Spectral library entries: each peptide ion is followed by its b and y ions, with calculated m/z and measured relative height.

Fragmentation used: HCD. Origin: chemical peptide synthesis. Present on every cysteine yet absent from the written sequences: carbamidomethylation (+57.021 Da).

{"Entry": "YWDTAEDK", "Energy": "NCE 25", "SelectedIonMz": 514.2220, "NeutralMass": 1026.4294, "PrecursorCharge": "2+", "msms": [[147.113, 2, "y1"], [262.140, 7, "y2"], [350.150, 27, "b2"], [391.182, 2, "y3"], [432.690, 3, "y7^2+"], [462.219, 3, "y4"], [465.177, 4, "b3"], [563.267, 14, "y5"], [678.294, 100, "y6"], [864.373, 29, "y7"]]}

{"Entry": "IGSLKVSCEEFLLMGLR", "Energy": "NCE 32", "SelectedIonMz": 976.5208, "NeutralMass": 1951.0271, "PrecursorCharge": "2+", "msms": [[171.113, 9, "b2"], [175.119, 21, "y1"], [258.145, 35, "b3"], [288.203, 3, "y2"], [345.224, 18, "y3"], [371.229, 21, "b4"], [476.265, 15, "y4"], [499.324, 24, "b5"], [589.349, 15, "y5"], [598.392, 53, "b6"], [685.424, 9, "b7"], [702.433, 12, "y6"], [791.410, 26, "y13^2+"], [847.952, 12, "y14^2+"], [849.502, 15, "y7"], [891.468, 6, "y15^2+"], [919.979, 9, "y16^2+"], [978.544, 15, "y8"], [1103.540, 3, "b10"], [1107.587, 15, "y9"], [1267.617, 26, "y10"], [1354.649, 100, "y11"], [1363.693, 6, "b12"], [1453.718, 50, "y12"], [1581.813, 3, "y13"]]}

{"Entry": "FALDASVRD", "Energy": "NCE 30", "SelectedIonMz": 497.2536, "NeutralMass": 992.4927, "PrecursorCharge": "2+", "msms": [[134.045, 3, "y1"], [219.113, 64, "b2"], [290.146, 3, "y2"], [332.197, 5, "b3"], [388.201, 6, "y7^2+"], [389.214, 5, "y3"], [447.224, 5, "b4"], [476.246, 20, "y4"], [547.283, 55, "y5"], [662.310, 82, "y6"], [775.394, 100, "y7"], [846.432, 31, "y8"]]}

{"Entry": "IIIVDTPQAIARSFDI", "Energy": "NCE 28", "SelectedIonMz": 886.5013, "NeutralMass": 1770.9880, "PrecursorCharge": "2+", "msms": [[227.175, 100, "b2"], [247.129, 5, "y2"], [340.259, 60, "b3"], [394.197, 1, "y3"], [439.328, 13, "b4"], [554.355, 9, "b5"], [559.304, 17, "y10^2+"], [609.828, 5, "y11^2+"], [655.403, 14, "b6"], [708.367, 26, "y6"], [716.875, 3, "y13^2+"], [773.417, 6, "y14^2+"], [820.954, 2, "b15^2+"], [821.452, 11, "y7"], [892.489, 10, "y8"], [951.551, 3, "b9"], [1020.547, 4, "y9"], [1064.635, 2, "b10"], [1117.600, 87, "y10"], [1218.648, 28, "y11"], [1291.773, 2, "b12"], [1333.675, 48, "y12"], [1378.805, 1, "b13"], [1432.743, 32, "y13"], [1545.827, 19, "y14"]]}

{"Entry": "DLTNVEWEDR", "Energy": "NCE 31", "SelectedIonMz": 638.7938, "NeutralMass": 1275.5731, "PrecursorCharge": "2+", "msms": [[175.119, 36, "y1"], [229.118, 48, "b2"], [290.146, 23, "y2"], [330.166, 12, "b3"], [419.188, 21, "y3"], [444.209, 9, "b4"], [524.738, 2, "y8^2+"], [543.277, 11, "b5"], [605.268, 56, "y4"], [734.310, 100, "y5"], [833.379, 54, "y6"], [947.422, 53, "y7"], [1048.469, 54, "y8"]]}

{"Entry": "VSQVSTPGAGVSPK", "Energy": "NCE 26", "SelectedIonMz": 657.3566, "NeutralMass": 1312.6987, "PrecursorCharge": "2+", "msms": [[187.108, 4, "b2"], [244.166, 5, "y2"], [315.166, 44, "b3"], [331.198, 11, "y3"], [356.703, 2, "y8^2+"], [414.235, 22, "b4"], [487.287, 5, "y5"], [501.267, 3, "b5"], [558.325, 3, "y6"], [564.306, 10, "y12^2+"], [602.314, 8, "b6"], [607.822, 8, "y13^2+"], [615.346, 3, "y7"], [712.399, 86, "y8"], [813.446, 28, "y9"], [900.479, 100, "y10"], [999.547, 40, "y11"], [1127.605, 2, "y12"], [1214.638, 2, "y13"]]}

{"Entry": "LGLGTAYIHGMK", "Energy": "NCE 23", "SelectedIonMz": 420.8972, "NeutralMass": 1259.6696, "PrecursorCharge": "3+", "msms": [[147.113, 6, "y1"], [171.113, 35, "b2"], [236.620, 2, "y4^2+"], [278.153, 3, "y2"], [284.197, 4, "b3"], [293.163, 1, "y5^2+"], [335.175, 15, "y3"], [341.218, 1, "b4"], [374.694, 5, "y6^2+"], [410.213, 14, "y7^2+"], [460.737, 19, "y8^2+"], [472.234, 19, "y4"], [489.247, 85, "y9^2+"], [545.789, 42, "y10^2+"], [574.300, 100, "y11^2+"], [585.318, 15, "y5"], [676.366, 2, "b7"], [748.381, 26, "y6"], [819.418, 23, "y7"], [920.466, 5, "y8"], [977.487, 23, "y9"]]}